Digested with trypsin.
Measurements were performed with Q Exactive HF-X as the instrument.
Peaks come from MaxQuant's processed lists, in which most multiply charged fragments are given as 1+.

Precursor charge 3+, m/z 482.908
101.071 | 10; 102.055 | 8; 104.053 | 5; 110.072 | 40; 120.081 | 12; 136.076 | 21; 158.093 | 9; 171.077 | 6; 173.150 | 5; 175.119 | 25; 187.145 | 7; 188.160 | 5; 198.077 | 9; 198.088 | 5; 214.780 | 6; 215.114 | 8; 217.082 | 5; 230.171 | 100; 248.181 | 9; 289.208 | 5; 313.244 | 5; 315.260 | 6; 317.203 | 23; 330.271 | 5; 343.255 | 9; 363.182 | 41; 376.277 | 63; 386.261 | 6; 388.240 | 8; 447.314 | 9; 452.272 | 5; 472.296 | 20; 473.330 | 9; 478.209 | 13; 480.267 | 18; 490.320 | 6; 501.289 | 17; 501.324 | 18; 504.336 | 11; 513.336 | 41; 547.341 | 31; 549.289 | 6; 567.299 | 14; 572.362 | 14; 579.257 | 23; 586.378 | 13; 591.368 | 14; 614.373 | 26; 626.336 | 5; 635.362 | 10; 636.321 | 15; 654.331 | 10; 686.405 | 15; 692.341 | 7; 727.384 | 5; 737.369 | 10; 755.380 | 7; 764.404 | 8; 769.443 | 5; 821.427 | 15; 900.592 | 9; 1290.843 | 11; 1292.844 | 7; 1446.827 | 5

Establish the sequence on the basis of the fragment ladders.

Precursor neutral mass is 1445.702 Da (m/z 482.908, charge state 3+).

y ladder from the C-terminus, baseline water + proton = 19.018:
y1 175.119: +156.101 = R
y3 363.182: +188.063 = possibly G + M, or S + T (order not shown)
y4 478.209: +115.027 = D
y5 579.257: +101.048 = T
y6 692.341: +113.084 = L/I
MH+ exceeds the last y ion by 754.37, corresponding to a gap of unknown composition

Here is the b series, read from the N-terminus and starting from a proton (1.007):
b1 317.203: +316.196 = S with the terminal +229.16
b2 480.267: +163.064 = Y
b3 567.299: +87.032 = S
b4 654.331: +87.032 = S
b5 755.380: +101.049 = T

Reading, N- to C-terminus: (+229.16)-SYSSTLTD[gap 188.063]R (unresolved stretches are given as masses). L stands for leucine or isoleucine, which have the same mass.

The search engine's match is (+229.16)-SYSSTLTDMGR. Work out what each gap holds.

Gap 188.063 -> MG (188.062)
Calculated mass 1445.702 Da; observed 1445.702 Da.

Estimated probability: 99%
Identified fragments: 104.053 Imm-M; 136.076 Imm-Y; 158.093 y1-NH3; 175.119 y1; 215.114 y2-NH3; 230.171 tag ion; 289.208 a1; 317.203 b1; 363.182 y3; 452.272 a2; 478.209 y4; 480.267 b2; 549.289 b3-H2O; 567.299 b3; 579.257 y5; 626.336 a4; 636.321 b4-H2O; 654.331 b4; 692.341 y6; 727.384 a5; 737.369 b5-H2O; 755.380 b5